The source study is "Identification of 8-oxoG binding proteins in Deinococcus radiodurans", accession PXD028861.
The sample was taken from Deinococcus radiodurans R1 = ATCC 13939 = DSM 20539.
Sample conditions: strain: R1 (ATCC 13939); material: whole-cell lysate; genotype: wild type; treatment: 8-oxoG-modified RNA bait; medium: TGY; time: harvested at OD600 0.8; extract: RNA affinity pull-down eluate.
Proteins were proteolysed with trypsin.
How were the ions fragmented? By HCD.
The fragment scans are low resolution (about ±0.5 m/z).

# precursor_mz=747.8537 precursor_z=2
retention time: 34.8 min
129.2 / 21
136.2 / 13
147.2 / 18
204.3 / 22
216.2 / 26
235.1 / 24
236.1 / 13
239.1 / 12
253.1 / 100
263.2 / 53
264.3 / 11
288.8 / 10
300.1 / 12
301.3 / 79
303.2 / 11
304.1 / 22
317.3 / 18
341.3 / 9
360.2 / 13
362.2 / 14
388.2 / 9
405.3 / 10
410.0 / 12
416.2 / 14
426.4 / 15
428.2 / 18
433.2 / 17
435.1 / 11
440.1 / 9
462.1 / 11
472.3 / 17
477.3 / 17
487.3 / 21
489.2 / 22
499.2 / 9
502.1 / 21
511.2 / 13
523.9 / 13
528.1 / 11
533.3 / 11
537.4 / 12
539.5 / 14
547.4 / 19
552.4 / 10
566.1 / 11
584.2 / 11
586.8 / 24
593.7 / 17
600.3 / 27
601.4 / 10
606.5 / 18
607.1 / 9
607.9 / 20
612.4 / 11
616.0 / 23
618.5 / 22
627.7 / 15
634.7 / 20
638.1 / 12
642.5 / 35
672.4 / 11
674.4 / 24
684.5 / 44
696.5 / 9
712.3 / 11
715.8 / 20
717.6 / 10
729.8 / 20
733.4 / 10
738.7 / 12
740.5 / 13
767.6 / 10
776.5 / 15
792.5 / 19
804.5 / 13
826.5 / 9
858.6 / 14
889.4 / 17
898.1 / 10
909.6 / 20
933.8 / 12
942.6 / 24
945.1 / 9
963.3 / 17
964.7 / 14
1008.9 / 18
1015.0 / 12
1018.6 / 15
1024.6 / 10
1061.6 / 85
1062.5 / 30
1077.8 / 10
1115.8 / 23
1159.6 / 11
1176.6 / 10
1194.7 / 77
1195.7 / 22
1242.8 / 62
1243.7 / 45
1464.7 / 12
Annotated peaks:
253.1 → b2+
1061.6 → b10-H2O+
301.3 → y3+
1194.7 → b11+
1242.8 → y12+
1243.7 → y12+ M+1
1062.5 → b10-H2O+ M+1
235.1 → b2-H2O+
1195.7 → b11+ M+1
204.3 → y2+
618.5 → b6-H2O+
129.2 → y1-H2O+
487.3 → y5+
909.6 → b8+
547.4 → b5-H2O+
147.2 → y1+
416.2 → y4+
537.4 → a5+
1176.6 → b11-H2O+
Proposed peptide: DHPNTAC[Carbamidomethyl]IVADPGK
Probability: 0.99
Precursor mass error: -0.3 ppm
Matched intensity: 36%
Bonds covered: 7 of 13
Protein: Transcriptional regulator (DR_1935, Q9RT33)
Protein positions: 305-318
Taxon: Deinococcus radiodurans
Observed mass: 1493.693 Da